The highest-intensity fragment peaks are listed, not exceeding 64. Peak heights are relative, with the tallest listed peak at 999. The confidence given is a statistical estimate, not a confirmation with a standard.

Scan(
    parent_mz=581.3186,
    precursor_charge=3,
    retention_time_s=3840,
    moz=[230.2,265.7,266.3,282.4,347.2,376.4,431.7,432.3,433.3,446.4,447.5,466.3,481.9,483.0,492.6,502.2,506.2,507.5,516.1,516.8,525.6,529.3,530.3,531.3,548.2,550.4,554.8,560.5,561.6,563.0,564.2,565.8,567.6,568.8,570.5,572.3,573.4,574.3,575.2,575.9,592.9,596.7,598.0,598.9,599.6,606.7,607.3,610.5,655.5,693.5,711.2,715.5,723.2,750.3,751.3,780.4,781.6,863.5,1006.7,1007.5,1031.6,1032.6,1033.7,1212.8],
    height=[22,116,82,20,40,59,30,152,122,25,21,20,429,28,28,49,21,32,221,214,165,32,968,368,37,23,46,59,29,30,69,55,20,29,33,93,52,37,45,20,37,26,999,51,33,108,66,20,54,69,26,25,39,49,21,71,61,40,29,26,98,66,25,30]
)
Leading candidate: (tmt)-TC(mmts)AAQLVSYPGK(tmt)
Confidence: secure, 99%
Other candidates: nothing close
Mods: a TMT 6/10/11-plex tag on the N-terminus, methylthio (MMTS) blocking on C2 and a TMT 6/10/11-plex tag on K12 | Molecular formula: C71[13C]8H130N16[15N]2O21S2 | Calculated mass: 1740.9308 Da | Matched intensity: 67% | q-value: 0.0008 | Protein match: Nuclear cap-binding protein subunit 1 (NCBP1, Q09161) | Organism: Homo sapiens | Precursor neutral mass: 1740.934 Da
Marked peaks: 265.7 -> y3²⁺, 376.4 -> y1, 432.3 -> b6²⁺, 481.9 -> b7²⁺, 516.1 -> b8-H2O²⁺, 525.6 -> b8²⁺, 530.3 -> y3, 531.3 -> y3+i, 598.0 -> b9-H2O²⁺, 606.7 -> b9²⁺, 655.5 -> b10²⁺, 693.5 -> y4, 750.3 -> b5, 751.3 -> b5+i, 780.4 -> y5, 863.5 -> b6, 1031.6 -> b8-H2O, 1032.6 -> b8-H2O+i

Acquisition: organism=Homo sapiens. The sample: material: decellularised tumour scaffold; clinical group: myxoid liposarcoma. enzyme=trypsin. The instrument in this experiment was Orbitrap Fusion; ions were fragmented by CID. Fragment tolerance: 0.5 m/z.